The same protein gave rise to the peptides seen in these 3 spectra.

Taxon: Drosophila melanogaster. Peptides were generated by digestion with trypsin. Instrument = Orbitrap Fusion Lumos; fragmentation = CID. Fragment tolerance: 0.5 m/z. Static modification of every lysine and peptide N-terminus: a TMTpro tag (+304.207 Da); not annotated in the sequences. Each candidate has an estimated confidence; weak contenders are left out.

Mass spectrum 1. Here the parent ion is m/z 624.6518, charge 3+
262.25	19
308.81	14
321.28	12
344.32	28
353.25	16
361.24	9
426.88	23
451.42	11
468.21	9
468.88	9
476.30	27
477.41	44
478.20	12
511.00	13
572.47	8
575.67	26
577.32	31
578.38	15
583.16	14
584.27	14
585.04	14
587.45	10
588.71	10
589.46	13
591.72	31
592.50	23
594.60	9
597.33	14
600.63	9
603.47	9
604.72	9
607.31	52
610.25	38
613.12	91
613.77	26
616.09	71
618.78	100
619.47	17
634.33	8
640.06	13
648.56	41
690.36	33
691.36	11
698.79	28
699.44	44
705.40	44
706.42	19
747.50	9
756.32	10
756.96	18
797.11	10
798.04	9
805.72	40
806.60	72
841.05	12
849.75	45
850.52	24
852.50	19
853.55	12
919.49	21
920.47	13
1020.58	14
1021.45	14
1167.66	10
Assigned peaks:
262.25	y(2) +SR
361.24	y(3) +V
476.30	y(4) +D
577.32	y(5) +T
690.36	y(6) +L
919.49	y(8) +ND
1020.58	y(9) +T
511.00	y(9)++
1167.66	y(10) +F
584.27	y(10)++
634.33	b(4)
705.40	b(5) +A
852.50	b(6) +F
477.41	b(7)++ +T
591.72	b(9)++ +ND
648.56	b(10)++ +L
698.79	b(11)++ +T
805.72	b(13)++ +DV
849.75	b(14)++ +S
797.11	b(13)-H2O++
756.32	b(12)++ or y(14)++
618.78	p-H2O+++
578.38	y(5) isotope
691.36	y(6) isotope
706.42	b(5) isotope
853.55	b(6) isotope
920.47	y(8) isotope
Top candidate: GGQSAFTNDLTDVSR, high

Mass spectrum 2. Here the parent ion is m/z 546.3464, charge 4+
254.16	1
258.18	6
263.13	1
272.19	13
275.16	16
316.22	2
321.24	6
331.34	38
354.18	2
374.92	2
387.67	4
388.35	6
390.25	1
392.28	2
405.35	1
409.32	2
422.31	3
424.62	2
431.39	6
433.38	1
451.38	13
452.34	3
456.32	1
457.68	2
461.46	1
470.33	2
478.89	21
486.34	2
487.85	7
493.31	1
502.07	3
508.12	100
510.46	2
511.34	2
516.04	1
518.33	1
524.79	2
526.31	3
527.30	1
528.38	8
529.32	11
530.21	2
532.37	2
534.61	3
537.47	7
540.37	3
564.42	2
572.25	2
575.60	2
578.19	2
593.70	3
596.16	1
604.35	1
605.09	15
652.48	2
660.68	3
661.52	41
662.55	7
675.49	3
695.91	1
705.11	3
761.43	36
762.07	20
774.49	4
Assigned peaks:
451.38	y(1) +K
661.52	y(3) +PI
331.34	y(3)++
605.09	y(5)++ +DK
705.11	y(7)++ +SL
675.49	b(4)
774.49	b(5) +V
431.39	b(6)++ +S
487.85	b(7)++ +L
761.43	b(9)++ +DK
478.89	b(7)-H2O++
392.28	a(1)
452.34	y(1) isotope
662.55	y(3) isotope
Top candidate: DLAAVSLDKPIK, high

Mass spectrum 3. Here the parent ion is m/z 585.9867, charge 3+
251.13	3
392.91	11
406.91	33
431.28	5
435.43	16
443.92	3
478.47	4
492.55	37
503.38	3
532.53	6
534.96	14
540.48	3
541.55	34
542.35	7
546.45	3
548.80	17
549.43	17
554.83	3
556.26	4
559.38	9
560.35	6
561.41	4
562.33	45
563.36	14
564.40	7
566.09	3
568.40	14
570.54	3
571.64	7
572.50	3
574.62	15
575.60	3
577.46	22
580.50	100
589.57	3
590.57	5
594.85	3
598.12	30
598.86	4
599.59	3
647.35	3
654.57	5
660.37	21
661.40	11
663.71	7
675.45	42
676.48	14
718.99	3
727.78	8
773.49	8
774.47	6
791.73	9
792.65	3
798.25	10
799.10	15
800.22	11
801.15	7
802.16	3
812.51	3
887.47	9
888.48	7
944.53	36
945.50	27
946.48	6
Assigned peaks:
431.28	y(3) +QQR
559.38	y(4) +Q
660.37	y(5) +T
773.49	y(6) +L
887.47	y(7) +N
944.53	y(8) +G
541.55	y(9)++ +H
598.12	y(10)++ +L
562.33	b(3) +AGE
675.45	b(4) +L
812.51	b(5) +H
406.91	b(5)++
492.55	b(7)++ +GN
548.80	b(8)++ +L
599.59	b(9)++ +T
791.73	b(12)++ +QQQ
435.43	b(6)++ or y(7)-H2O++
563.36	b(3) isotope
661.40	y(5) isotope
676.48	b(4) isotope
945.50	y(8) isotope
Top candidate: AGELHGNLTQQQR, high

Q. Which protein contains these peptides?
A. RNA helicase (Rs1, Q7JQN4).

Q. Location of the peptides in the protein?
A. DLAAVSLDKPIK (351-362), AGELHGNLTQQQR (430-442), GGQSAFTNDLTDVSR (711-725).

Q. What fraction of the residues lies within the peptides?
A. Covered: 40 of 782 residues = 5%.